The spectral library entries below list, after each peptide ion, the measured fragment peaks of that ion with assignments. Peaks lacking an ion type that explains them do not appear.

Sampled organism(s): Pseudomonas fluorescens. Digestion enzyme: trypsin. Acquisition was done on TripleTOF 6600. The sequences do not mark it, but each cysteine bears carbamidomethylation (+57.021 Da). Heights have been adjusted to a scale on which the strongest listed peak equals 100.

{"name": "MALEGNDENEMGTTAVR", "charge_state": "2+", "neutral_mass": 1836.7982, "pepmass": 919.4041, "ions": [[203.0840, 21, "b2"], [316.1665, 29, "b3"], [445.2113, 17, "b4"], [446.2724, 17, "y4"], [604.3409, 100, "y6"], [735.3860, 64, "y7"], [864.4214, 29, "y8"], [978.4691, 63, "y9"], [1107.5100, 60, "y10"], [1222.5433, 46, "y11"], [1336.5818, 10, "y12"], [1393.6028, 53, "y13"], [1505.6265, 25, "y14-NH3"], [1522.6511, 20, "y14"]]}
Estimated probability: 0.99

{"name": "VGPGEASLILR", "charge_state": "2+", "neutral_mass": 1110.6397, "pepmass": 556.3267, "ions": [[86.0958, 4, "immonium L/I"], [601.4048, 5, "y5"], [672.4361, 12, "y6"], [801.4814, 4, "y7"], [858.5051, 10, "y8"], [955.5577, 16, "y9"], [1012.5823, 3, "y10"], [1111.6464, 100, "prec"]]}
Estimated probability: 0.99

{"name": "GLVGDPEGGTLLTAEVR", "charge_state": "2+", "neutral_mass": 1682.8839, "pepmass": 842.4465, "ions": [[171.1132, 2, "b2"], [442.2281, 3, "b5"], [575.3054, 2, "y5"], [668.3290, 1, "b7"], [688.3906, 3, "y6"], [959.5427, 4, "y9"], [1016.5734, 14, "y10"], [1091.5516, 2, "b12-H2O"], [1145.6113, 3, "y11"], [1242.6678, 52, "y12"], [1357.6844, 2, "y13"], [1414.7222, 5, "y14"], [1683.8881, 100, "prec"]]}
Estimated probability: 0.99

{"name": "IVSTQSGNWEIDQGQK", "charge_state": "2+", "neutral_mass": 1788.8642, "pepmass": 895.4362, "ions": [[86.0960, 1, "immonium L/I"], [185.1646, 2, "a2"], [213.1622, 2, "b2"], [332.1920, 2, "y3"], [460.2538, 2, "y4"], [529.2972, 1, "b5"], [575.2800, 12, "y5"], [616.3237, 1, "b6"], [688.3633, 5, "y6"], [817.4045, 9, "y7"], [973.4672, 1, "b9"], [1003.4772, 9, "y8"], [1102.5154, 1, "b10"], [1117.5150, 3, "y9"], [1174.5571, 10, "y10"], [1215.6023, 2, "b11"], [1244.5531, 1, "y11-NH3"], [1261.5841, 32, "y11"], [1372.6118, 3, "y12-NH3"], [1389.6417, 5, "y12"], [1490.6854, 3, "y13"], [1560.6951, 1, "y14-NH3"], [1577.7180, 13, "y14"], [1789.8813, 100, "prec"]]}
Estimated probability: 0.99